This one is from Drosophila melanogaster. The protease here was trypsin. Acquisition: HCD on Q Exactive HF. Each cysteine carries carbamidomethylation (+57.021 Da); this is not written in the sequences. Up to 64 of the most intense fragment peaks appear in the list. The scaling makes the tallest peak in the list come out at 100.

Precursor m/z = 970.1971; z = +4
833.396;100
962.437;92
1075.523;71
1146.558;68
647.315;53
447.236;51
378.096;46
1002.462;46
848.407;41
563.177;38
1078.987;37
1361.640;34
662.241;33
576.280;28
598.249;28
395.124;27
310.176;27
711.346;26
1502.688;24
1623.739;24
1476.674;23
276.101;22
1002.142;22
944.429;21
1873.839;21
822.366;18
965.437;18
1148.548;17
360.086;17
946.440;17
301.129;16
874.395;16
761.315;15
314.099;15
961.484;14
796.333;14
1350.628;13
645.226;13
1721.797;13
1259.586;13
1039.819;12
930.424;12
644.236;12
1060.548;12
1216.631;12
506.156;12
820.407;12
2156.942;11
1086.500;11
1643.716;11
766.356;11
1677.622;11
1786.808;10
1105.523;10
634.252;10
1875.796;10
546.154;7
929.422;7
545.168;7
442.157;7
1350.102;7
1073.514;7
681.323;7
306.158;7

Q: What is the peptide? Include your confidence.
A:
1. DDM[Oxidation]QGVVLPAHYEIHPWSYFDSQALEWAEHYK, 99%

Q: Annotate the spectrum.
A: int. M[Oxidation]Q = 276.101, int. HY = 301.129, int. PAH = 306.158, y2 = 310.176, b3-CH4SO = 314.099, b3-H2O = 360.086, b3 = 378.096, b4-CH4SO = 442.157, y3 = 447.236, b4 = 506.156, b5-H2O = 545.168, b5-NH3 = 546.154, b5 = 563.177, y4 = 576.280, b6-CH4SO = 598.249, a6 = 634.252, b6-H2O = 644.236, b6-NH3 = 645.226, y5 = 647.315, b6 = 662.241, y11(2+) = 681.323, int. PAHYEI = 711.346, b7 = 761.315, int. PWSYFD = 796.333, y6 = 833.396, b8 = 874.395, y7-H2O = 944.429, y7 = 962.437, y25(3+) = 1039.819, y8 = 1075.523, y17(2+) = 1078.987, y9 = 1146.558, y20-H2O(2+) = 1259.586, y21(2+) = 1350.102, y11 = 1361.640, y12 = 1476.674, y24(2+) = 1502.688, y13 = 1623.739, b15 = 1721.797, y14 = 1786.808, y15 = 1873.839

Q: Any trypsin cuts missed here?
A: The peptide contains none.

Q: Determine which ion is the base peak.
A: You are looking at y6 at m/z 833.396, which corresponds to the last 6 residues (WAEHYK), charge 1+.